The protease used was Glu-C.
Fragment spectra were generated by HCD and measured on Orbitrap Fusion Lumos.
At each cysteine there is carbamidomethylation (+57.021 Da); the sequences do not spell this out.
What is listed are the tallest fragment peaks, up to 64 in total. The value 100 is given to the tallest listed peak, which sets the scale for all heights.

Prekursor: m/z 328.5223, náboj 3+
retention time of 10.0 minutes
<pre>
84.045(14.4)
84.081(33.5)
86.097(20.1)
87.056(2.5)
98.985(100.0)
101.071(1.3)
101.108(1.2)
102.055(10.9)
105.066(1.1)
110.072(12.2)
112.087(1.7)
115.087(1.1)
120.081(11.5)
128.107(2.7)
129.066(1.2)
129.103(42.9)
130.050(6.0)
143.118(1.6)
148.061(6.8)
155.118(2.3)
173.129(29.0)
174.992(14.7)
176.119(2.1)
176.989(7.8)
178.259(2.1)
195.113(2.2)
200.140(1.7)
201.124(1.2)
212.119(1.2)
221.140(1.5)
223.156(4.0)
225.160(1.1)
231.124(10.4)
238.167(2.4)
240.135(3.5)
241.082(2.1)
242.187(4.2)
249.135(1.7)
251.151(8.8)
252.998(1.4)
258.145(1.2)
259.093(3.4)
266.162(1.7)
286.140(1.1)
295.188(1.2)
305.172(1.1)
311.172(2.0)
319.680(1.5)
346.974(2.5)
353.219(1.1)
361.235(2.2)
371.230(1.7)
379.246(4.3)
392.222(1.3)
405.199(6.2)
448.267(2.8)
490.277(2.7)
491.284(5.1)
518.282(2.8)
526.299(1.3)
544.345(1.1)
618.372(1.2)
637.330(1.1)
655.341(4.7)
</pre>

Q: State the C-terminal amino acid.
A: Glutamate (E).

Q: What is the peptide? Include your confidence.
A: SIKHLKEE
Estimated probability: 0.99

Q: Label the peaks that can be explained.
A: immonium K-NH3 at 84.081, a2 at 173.129, immonium L/I at 86.097, immonium E-H2O at 84.045, immonium H at 110.072, immonium E at 102.055, y1 at 148.061, y3 at 405.199, y1-H2O at 130.050, y5 at 655.341, internal-IKH at 379.246, y2-H2O at 259.093, b4-H2O at 448.267, y4 at 518.282, internal-LKE at 371.230, y6++ at 392.222, b2 at 201.124, immonium K at 101.108, internal-LKE-H2O at 353.219, y5-H2O at 637.330